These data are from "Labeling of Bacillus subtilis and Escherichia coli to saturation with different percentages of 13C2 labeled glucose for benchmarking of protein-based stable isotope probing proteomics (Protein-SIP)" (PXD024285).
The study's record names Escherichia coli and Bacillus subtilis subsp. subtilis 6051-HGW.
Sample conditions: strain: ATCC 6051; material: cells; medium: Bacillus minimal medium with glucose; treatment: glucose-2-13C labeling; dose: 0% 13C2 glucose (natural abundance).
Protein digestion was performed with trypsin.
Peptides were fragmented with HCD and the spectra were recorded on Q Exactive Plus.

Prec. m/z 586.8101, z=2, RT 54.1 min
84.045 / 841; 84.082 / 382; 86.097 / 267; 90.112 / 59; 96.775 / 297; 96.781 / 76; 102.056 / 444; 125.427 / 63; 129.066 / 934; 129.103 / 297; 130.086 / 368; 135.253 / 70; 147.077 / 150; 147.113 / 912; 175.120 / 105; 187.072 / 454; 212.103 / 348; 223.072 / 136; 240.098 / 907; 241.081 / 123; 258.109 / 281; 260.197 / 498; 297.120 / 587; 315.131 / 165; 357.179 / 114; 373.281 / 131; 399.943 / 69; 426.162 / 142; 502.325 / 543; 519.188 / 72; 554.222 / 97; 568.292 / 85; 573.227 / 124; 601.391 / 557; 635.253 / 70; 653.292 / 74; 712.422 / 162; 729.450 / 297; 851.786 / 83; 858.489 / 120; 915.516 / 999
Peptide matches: {"EQGEQVEIIK": "99%"}
Modifications: none
Theoretical neutral mass: 1171.6085 Da
Intensity explained: 78%
Backbone bonds with an ion: 8 of 9
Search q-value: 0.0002
Protein match: ATP phosphoribosyltransferase (hisG, O34520)
Residues: 128-137
Species: Bacillus subtilis
Observed mass: 1171.606 Da
What each peak is:
84.045	immonium E-H2O
84.082	immonium K-NH3
86.097	immonium L/I
102.056	a1
129.103	y1-H2O
130.086	y1-NH3
147.113	y1
187.072	internal GE
240.098	b2-H2O
241.081	b2-NH3
258.109	b2
260.197	y2
297.120	b3-H2O
315.131	b3
357.179	internal EQV
373.281	y3
426.162	b4-H2O
502.325	y4
554.222	b5-H2O
601.391	y5
653.292	b6-H2O
712.422	y6-NH3
729.450	y6
858.489	y7
915.516	y8